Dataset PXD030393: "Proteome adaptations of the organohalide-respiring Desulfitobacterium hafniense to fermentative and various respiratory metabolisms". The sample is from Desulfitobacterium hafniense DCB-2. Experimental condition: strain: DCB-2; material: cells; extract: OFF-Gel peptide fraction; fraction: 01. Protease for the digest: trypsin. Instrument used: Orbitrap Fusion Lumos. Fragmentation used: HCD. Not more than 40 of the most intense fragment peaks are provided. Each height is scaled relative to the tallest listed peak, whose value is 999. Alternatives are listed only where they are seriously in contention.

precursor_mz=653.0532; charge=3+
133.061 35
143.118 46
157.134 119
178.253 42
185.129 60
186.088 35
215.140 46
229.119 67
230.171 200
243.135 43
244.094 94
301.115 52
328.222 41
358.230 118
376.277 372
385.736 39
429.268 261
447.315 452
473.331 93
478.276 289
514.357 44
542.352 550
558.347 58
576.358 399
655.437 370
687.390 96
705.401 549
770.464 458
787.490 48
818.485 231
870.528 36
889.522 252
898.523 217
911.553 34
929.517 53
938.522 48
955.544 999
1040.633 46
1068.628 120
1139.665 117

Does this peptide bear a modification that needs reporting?
Yes. To be listed: a TMT 6/10/11-plex tag on the N-terminus and a TMT 6/10/11-plex tag on K14.

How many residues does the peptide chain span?
Peptide length = 14 residues.

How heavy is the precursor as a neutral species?
It is 1956.138 Da, since (m/z − 1.00728) × 3 gives that value.

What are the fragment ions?
157.13 is int(AL-CO), 185.13 is int(AL), 186.09 is int(QG), 215.14 is int(IE-CO), 229.12 is int(LD), 230.17 is tag ion, 243.14 is int(IE), 244.09 is int(DQ), 301.12 is int(DQG), 358.23 is b1, 376.28 is y1, 429.27 is b2, 447.32 is y2, 514.36 is a3, 542.35 is b3, 558.35 is y3-H2O, 576.36 is y3, 655.44 is b4, 687.39 is y4-H2O, 705.40 is y4, 770.46 is b5, 818.49 is y5, 870.53 is a6, 889.52 is y6, 898.52 is b6, 938.52 is b7-NH3, 955.54 is b7, 1040.63 is a8, 1068.63 is b8, 1139.67 is b9

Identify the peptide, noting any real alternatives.
[+229.1629]-QALLDQGIAIEEAK[+229.1629]
How sure: 99%

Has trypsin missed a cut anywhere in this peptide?
No.

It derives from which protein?
Probable transcriptional regulatory protein Dhaf_3629 (Dhaf_3629, B8FQV9), residues 187 to 200.

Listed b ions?
b1, b2, b3, b4, b5, b6, b7, b8 and b9.

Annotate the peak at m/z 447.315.
m/z 447.315: y2, the last 2 residues (AK), charge 1+.